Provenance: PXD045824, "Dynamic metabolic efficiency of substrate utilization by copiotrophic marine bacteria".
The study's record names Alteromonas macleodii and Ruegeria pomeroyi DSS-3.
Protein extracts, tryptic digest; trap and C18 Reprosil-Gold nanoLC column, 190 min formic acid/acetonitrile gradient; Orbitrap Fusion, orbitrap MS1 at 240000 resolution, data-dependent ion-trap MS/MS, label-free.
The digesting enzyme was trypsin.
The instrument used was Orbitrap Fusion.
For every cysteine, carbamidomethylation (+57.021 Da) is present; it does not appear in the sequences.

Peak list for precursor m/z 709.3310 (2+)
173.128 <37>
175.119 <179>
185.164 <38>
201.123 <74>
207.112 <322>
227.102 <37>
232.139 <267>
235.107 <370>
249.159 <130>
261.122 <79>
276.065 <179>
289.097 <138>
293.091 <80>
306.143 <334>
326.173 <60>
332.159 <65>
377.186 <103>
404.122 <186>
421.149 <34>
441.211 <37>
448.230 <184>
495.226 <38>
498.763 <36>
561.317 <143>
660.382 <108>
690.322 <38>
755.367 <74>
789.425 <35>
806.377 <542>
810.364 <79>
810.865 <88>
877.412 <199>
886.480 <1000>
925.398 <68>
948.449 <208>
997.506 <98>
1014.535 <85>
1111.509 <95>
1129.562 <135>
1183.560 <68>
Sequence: GACDQPEVIAAMR
Conf.: confident
Could also be: none close
Mods: only the fixed ones
Calculated mass: 1416.6490 Da
Explained intensity: 38%
Bonds covered: 8 of 12
Explained peaks:
* 175.119 = y1
* 448.230 = y4
* 561.317 = y5
* 660.382 = y6
* 789.425 = y7
* 886.480 = y8
* 1014.535 = y9
* 1129.562 = y10
* 289.097 = b3
* 404.122 = b4
* 997.506 = y9-NH3
* 498.763 = y9-H2O++